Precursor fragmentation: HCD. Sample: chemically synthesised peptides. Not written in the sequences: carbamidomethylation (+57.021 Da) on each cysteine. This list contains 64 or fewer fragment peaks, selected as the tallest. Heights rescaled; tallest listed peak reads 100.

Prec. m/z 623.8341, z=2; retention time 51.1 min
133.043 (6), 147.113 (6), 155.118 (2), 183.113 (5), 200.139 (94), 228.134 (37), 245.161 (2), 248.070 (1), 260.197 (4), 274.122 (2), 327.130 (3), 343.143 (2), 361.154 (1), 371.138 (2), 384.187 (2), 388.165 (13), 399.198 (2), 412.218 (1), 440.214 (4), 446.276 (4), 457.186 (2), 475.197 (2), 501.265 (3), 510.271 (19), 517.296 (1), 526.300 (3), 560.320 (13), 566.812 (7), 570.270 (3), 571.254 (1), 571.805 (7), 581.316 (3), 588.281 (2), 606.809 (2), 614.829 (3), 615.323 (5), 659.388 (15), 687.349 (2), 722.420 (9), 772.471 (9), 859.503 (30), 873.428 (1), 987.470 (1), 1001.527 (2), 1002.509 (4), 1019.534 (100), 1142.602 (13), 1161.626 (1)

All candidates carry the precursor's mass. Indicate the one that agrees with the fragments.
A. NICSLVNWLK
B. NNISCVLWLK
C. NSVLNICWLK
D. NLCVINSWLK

Answer: A (NICSLVNWLK). Matched ions (b and y): 16 for A, 5 for B, 5 for C and 10 for D.

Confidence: 99%
Marked peaks: 1019.534 (y8) | 200.139 (a2) | 228.134 (b2) | 859.503 (y7) | 510.271 (y8 2+) | 659.388 (y5) | 388.165 (b3) | 560.320 (y4) | 772.471 (y6) | 566.812 (y9 2+) | 133.043 (immonium C(cam)) | 147.113 (y1) | 615.323 (prec-NH3 2+) | 260.197 (y2) | 446.276 (y3) | 1002.509 (y8-NH3) | 570.270 (b5-H2O) | 614.829 (prec-H2O 2+) | 501.265 (y8-H2O 2+) | 475.197 (b4) | 687.349 (b6) | 274.122 (int. IC) | 343.143 (int. ICS-H2O) | 457.186 (b4-H2O) | 371.138 (b3-NH3) | 588.281 (b5) | 1001.527 (y8-H2O) | 361.154 (int. ICS) | 248.070 (int. CS) | 987.470 (b8) | 571.254 (b5-NH3)